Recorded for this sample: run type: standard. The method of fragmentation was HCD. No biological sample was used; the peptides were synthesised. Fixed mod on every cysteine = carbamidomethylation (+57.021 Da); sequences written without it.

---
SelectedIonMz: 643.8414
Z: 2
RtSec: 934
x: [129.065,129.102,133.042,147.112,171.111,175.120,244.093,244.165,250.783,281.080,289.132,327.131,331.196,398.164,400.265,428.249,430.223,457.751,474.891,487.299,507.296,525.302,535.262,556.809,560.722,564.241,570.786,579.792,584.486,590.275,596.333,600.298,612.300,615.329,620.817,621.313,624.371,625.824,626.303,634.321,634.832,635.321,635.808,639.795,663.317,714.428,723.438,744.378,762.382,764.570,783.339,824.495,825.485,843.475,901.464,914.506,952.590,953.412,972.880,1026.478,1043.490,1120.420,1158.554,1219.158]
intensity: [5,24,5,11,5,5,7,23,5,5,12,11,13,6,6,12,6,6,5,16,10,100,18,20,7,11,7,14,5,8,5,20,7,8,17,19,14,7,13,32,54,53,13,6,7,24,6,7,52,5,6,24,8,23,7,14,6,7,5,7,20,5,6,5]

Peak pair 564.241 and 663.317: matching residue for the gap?
Between the peaks lies a gap of 99.076, matching valine (V), for which the residue mass is 99.068.

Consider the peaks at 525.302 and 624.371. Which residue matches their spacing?
The residue matching the gap of 99.069 is valine (V), residue mass 99.068.

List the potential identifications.
SSCKTVVPPPSK [99%]

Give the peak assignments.
129.102  y(1)-H2O+
133.042  immonium C(cam)
147.112  y(1)+
289.132  int. CK
331.196  y(3)+
428.249  y(4)+
430.223  b(8)++
507.296  y(5)-H2O+
525.302  y(5)+
556.809  y(10)++
564.241  b(5)+
570.786  b(11)++
624.371  y(6)+
634.832  prec-H2O++
635.321  prec-NH3++
663.317  b(6)+
723.438  y(7)+
744.378  b(7)-H2O+
762.382  b(7)+
824.495  y(8)+
952.590  y(9)+

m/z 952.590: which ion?
The peak at m/z 952.590 is the ion y(9)+, which here means the last 9 residues (KTVVPPPSK), charge 1+.